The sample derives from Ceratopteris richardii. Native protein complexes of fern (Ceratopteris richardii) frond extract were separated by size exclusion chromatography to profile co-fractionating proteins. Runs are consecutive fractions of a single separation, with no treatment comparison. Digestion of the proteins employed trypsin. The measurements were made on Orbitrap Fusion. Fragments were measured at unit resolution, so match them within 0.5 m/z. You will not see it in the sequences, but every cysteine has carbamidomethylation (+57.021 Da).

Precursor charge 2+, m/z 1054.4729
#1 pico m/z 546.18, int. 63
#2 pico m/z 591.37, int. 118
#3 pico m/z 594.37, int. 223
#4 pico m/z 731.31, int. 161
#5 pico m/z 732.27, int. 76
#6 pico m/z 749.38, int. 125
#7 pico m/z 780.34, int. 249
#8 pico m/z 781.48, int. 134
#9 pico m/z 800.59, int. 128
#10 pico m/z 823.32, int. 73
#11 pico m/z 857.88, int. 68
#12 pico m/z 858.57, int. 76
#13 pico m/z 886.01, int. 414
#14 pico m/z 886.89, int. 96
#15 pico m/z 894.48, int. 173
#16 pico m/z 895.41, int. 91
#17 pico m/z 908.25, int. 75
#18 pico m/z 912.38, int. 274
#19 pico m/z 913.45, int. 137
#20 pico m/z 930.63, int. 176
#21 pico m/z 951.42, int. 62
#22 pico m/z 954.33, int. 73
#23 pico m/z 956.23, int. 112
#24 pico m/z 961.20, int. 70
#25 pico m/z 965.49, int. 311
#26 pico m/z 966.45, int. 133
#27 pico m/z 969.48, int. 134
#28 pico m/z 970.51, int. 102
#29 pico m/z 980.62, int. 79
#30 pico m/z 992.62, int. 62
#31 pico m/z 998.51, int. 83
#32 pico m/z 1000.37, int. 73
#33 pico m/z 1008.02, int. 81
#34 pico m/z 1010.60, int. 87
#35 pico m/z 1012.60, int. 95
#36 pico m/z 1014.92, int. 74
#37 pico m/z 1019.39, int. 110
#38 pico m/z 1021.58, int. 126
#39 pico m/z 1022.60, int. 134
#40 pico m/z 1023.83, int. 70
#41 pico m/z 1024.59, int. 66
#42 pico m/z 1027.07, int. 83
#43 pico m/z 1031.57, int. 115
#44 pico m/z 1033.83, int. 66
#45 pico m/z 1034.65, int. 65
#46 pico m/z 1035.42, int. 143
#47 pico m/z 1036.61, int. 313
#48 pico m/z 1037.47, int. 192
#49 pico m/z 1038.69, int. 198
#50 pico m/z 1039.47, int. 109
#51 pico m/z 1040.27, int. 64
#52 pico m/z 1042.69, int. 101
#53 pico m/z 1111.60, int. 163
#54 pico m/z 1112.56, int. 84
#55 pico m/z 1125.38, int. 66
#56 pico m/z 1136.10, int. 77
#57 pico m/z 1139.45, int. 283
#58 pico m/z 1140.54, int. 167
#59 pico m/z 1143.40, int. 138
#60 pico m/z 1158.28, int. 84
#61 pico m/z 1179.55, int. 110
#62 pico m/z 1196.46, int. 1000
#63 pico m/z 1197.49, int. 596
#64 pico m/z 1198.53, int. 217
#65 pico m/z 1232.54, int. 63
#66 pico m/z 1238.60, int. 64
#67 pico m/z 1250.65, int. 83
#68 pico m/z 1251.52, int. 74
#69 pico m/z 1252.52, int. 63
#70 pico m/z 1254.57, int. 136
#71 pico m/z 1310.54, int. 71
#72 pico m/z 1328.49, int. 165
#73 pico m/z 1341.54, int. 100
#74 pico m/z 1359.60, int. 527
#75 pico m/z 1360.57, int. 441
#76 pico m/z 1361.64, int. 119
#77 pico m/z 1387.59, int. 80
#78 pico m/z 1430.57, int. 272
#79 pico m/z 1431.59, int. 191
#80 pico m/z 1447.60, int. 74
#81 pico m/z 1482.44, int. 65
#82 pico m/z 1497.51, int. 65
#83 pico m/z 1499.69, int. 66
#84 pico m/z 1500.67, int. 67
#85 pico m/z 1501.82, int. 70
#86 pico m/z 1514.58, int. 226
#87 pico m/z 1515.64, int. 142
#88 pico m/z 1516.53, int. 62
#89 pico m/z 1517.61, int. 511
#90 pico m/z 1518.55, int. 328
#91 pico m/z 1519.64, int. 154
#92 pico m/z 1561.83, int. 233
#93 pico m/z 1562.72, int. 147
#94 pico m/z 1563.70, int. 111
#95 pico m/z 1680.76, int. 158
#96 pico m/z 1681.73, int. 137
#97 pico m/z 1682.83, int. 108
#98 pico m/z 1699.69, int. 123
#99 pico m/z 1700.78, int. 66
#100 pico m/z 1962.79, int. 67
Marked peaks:
| m/z | ion |
|---|---|
| 594.37 | y5 |
| 780.34 | y6 |
| 908.25 | y7 |
| 965.49 | y8 |
| 1139.45 | y10 |
| 1196.46 | y11 |
| 1359.60 | y12 |
| 1430.57 | y13 |
| 1517.61 | y14 |
| 1680.76 | y15 |
| 591.37 | b5 |
| 749.38 | b7 |
| 912.38 | b8 |
| 969.48 | b9 |
| 1143.40 | b11 |
| 1328.49 | b13 |
| 1514.58 | b14 |
| 1699.69 | b16 |
| 1035.42 | y9-NH3 |
| 1341.54 | y12-H2O |
| 1499.69 | y14-H2O |
| 1500.67 | y14-NH3 |
| 731.31 | b7-H2O |
| 951.42 | b9-H2O |
| 1125.38 | b11-H2O |
| 1310.54 | b13-H2O |
| 1497.51 | b14-NH3 |
| 781.48 | y6 M+1 |
| 913.45 | b8 M+1 |
| 966.45 | y8 M+1 |
| 970.51 | b9 M+1 |
| 1140.54 | y10 M+1 |
| 1197.49 | y11 M+1 |
| 1360.57 | y12 M+1 |
| 1431.59 | y13 M+1 |
| 1501.82 | y14-NH3 M+1 |
| 1515.64 | b14 M+1 |
| 1518.55 | y14 M+1 |
| 1681.73 | y15 M+1 |
| 1700.78 | b16 M+1 |
Possible peptides: {"GEQLYSAYGSSGQWGQFDK": "very strong"}
Molecular formula: C94H130N24O32
Theoretical neutral mass: 2106.9283 Da
Share of listed intensity explained: 56%
Bonds covered: 11 of 18
Protein match: Plant heme peroxidase family profile domain-containing protein (KP509_09G055900, A0A8T2U0F1)
Organism: Ceratopteris richardii
Observed mass: 2106.931 Da